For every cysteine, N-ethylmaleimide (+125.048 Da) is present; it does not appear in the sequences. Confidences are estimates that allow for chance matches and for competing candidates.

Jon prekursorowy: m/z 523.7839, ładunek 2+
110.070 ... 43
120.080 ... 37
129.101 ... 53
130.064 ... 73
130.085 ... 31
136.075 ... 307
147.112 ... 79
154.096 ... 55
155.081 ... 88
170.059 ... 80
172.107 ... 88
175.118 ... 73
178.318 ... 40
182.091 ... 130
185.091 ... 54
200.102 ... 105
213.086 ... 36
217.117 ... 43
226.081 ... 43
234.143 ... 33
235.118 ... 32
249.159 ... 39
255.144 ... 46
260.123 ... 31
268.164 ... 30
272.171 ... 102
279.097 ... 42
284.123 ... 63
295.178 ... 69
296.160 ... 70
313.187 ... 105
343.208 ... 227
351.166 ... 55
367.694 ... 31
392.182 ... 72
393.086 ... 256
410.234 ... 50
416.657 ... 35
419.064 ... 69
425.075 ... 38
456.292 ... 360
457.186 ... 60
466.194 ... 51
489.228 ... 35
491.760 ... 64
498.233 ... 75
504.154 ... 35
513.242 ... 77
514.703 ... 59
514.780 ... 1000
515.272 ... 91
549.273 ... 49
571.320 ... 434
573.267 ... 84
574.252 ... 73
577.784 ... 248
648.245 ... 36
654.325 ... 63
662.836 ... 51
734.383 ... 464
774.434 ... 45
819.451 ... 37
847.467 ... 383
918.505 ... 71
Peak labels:
- y1 +R, 175.118
- y2 +P, 272.171
- y3 +A, 343.208
- y4 +I, 456.292
- y5 +D, 571.320
- y6 +Y, 734.383
- y6^2+, 367.694
- y7 +L, 847.467
- y8 +A, 918.505
- b2 +QA, 200.102
- b3 +L, 313.187
- y2-NH3, 255.144
- b2-H2O, 182.091
- b3-H2O, 295.178
- b3-NH3, 296.160
- b5-H2O, 573.267
- b5-NH3, 574.252
- a2, 172.107
- prec-H2O^2+, 514.780
- prec-NH3^2+, 515.272
- int YD, 279.097
- int LYD, 392.182
- immonium Y, 136.075
Top candidate: QALYDIAPR (secure, 99%)
PTMs: none | Elemental formula: C47H75N13O14 | Bond coverage: 8 of 8 | Observed mass: 1045.553 Da | Residues the ladder does not order: none

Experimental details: Species listed for the study: Yarrowia lipolytica and Rhodotorula toruloides. Sample details: strain: IFO0880; material: cells; method: label-free data-dependent acquisition, Orbitrap Fusion Lumos. The digest was prepared with trypsin. Fragmentation was carried out by HCD.